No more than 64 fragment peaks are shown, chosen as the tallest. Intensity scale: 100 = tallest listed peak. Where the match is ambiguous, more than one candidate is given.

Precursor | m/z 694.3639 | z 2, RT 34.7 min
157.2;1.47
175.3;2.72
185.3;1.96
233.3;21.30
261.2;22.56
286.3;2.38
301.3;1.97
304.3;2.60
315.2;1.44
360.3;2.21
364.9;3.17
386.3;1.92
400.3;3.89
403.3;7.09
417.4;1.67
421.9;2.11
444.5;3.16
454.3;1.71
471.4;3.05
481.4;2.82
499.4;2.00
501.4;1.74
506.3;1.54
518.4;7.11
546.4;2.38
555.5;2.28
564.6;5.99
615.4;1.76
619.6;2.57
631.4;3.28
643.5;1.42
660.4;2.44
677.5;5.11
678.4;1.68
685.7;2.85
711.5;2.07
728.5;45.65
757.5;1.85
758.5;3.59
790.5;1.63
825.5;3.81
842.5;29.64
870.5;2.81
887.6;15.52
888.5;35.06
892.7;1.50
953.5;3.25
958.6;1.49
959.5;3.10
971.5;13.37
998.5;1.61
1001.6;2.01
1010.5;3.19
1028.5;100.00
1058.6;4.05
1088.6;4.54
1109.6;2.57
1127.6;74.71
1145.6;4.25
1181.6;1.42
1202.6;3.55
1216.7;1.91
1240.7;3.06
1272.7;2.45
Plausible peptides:
#1 FLVGENPLDVER (0.99)
Mass error: -0.8 ppm
Share of listed intensity explained: 73%
Observed mass: 1386.713 Da
Fragment matches: y9 = 1028.5, y10 = 1127.6, y6 = 728.5, y7 = 842.5, b2 = 261.2, a2 = 233.3, y8 = 971.5, y3 = 403.3, y10^2 = 564.6, b4-NH3 = 400.3, y7-NH3 = 825.5, y5 = 631.4, y8-H2O = 953.5, y9-H2O = 1010.5, y6^2 = 364.9, y11 = 1240.7, b8 = 870.5, y1 = 175.3, y2 = 304.3, y10-H2O = 1109.6, b6 = 660.4, y2-H2O = 286.3, b5 = 546.4, b3 = 360.3, y7^2 = 421.9, y6-NH3 = 711.5, b7 = 757.5, b4 = 417.4, y1-H2O = 157.2

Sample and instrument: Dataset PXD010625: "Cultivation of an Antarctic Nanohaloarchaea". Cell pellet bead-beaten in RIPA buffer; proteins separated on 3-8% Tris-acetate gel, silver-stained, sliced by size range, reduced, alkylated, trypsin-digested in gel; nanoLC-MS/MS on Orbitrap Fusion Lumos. Conditions of this sample: run type: fraction series; organism: Candidatus Nanohaloarchaeum antarcticus with Halorubrum lacusprofundi (enrichment co-culture); material: cells (whole cell protein extract); extract: SDS-PAGE gel slice, in-gel trypsin digest; fraction: gel slice below 52 kDa. The protease used was trypsin. What were the spectra measured on? Orbitrap Fusion Lumos. The fragment scans are low resolution (about ±0.5 m/z).